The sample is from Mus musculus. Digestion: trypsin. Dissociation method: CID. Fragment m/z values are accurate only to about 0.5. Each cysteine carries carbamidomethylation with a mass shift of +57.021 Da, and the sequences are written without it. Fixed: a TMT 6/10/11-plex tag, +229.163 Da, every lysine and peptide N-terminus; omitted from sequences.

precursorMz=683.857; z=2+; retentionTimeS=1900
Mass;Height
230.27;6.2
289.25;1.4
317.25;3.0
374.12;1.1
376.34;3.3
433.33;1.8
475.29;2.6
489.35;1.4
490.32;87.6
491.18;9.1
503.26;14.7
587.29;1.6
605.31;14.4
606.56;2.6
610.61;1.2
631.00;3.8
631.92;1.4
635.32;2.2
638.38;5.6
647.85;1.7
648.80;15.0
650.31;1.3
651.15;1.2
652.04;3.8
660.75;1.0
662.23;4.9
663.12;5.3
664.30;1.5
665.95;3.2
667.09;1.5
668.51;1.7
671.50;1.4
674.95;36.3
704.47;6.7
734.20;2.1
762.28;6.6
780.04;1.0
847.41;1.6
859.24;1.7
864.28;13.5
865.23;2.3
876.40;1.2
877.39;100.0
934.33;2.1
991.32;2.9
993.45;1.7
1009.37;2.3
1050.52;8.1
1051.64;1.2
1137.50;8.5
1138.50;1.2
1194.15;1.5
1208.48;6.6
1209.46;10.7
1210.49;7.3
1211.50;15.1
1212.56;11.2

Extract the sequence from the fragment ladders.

The uncharged mass of the precursor at m/z 683.857 (2+) is 1365.699 Da.

For the y series, read from the C-terminus and start from water plus a proton (19.018):
y1 376.34: +357.32 = K(+229.16)
y2 433.33: +56.99 = G
y3 490.32: +56.99 = G
y4 605.31: +114.99 = D
y5 704.47: +99.16 = V
y6 864.28: +159.81 = C(+57.02)
y? 1050.52: +186.24 = a mass that would fit W, or A + D, or E + G, or S + V
From the last y ion to the whole peptide (MH+): 316.19 = S with the terminal +229.16

b ions in order from the N-terminus, measured from a proton (1.007):
b1 317.25: +316.24 = S with the terminal +229.16
b? 503.26: +186.01 = a mass that would fit W, or A + D, or E + G, or S + V
b? 762.28: +259.02 = a mass that would fit C(+57.02) + V, or M + Q
b? 877.39: +115.11 = D
b? 934.33: +56.94 = G
b? 991.32: +56.99 = G
MH+ - H2O - last b ion: 357.38 = K(+229.16)

Reading, N- to C-terminus: S[186.01]CVDGGK (unresolved stretches are given as masses).

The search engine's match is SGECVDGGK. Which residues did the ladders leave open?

GE accounts for the 186.01 gap (calc. 186.064).
The peptide's calculated mass is 1365.696 Da.

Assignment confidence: very high, 99%
Ion assignments: 376.34 -> y1, 433.33 -> y2, 490.32 -> y3, 605.31 -> y4, 704.47 -> y5, 864.28 -> y6, 1050.52 -> y8, 317.25 -> b1, 503.26 -> b3, 762.28 -> b5, 877.39 -> b6, 934.33 -> b7, 991.32 -> b8, 475.29 -> a3, 635.32 -> a4, 674.95 -> parent-18(2+), 491.18 -> y3+i, 865.23 -> y6+i, 1051.64 -> y8+i